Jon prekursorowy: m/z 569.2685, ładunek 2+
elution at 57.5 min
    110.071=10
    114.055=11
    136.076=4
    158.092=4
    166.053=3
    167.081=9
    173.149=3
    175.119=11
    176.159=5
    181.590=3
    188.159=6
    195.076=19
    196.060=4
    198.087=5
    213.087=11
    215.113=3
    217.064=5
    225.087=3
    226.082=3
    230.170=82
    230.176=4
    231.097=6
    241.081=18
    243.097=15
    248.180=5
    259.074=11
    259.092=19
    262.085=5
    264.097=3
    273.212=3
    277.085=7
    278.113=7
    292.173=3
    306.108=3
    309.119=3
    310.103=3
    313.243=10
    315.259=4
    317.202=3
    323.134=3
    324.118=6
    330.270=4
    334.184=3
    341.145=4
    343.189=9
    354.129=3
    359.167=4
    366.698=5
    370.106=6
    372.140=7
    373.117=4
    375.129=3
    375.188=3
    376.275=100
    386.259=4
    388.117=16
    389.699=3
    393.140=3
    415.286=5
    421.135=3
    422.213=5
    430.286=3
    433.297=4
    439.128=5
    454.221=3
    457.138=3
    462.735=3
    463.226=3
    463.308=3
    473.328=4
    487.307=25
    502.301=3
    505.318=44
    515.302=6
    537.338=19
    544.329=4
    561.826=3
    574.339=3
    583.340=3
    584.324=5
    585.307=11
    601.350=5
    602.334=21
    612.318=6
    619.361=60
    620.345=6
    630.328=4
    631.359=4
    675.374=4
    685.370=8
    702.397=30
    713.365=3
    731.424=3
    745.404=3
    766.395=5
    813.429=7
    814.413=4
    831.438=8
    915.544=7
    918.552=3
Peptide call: (+42.01)-AEEM(+15.99)NEK(+229.16)
Probability: 0.99
PTMs: acetylation on the N-terminus, oxidation on M4 and a TMT 6/10/11-plex tag on K7
Molecular formula: C43[13C]4H77N10[15N]O19S
Mass error: +0.2 ppm
Explained intensity: 48%
Bonds covered: 6 of 6
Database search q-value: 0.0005
Stretches of unproven order: none
Fragment matches: 114.055 b1; 225.087 b2-H2O; 230.170 tag ion; 243.097 b2; 354.129 b3-H2O; 372.140 b3; 375.188 y4-NH3(2+); 376.275 y1; 487.307 y2-H2O; 505.318 y2; 601.350 y3-H2O; 602.334 y3-NH3; 619.361 y3; 702.397 y4-CH4SO; 766.395 y4; 831.438 y5-CH4SO

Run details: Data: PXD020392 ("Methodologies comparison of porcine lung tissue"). Organism(s): Sus scrofa domesticus. Sample conditions: material: lung tissue; tmt mix: control and hydrogen sulfide inhalation lung samples; fraction: fraction 4. enzyme=trypsin. The peptide ions were fragmented by HCD; the mass spectrometer was Orbitrap Fusion Lumos.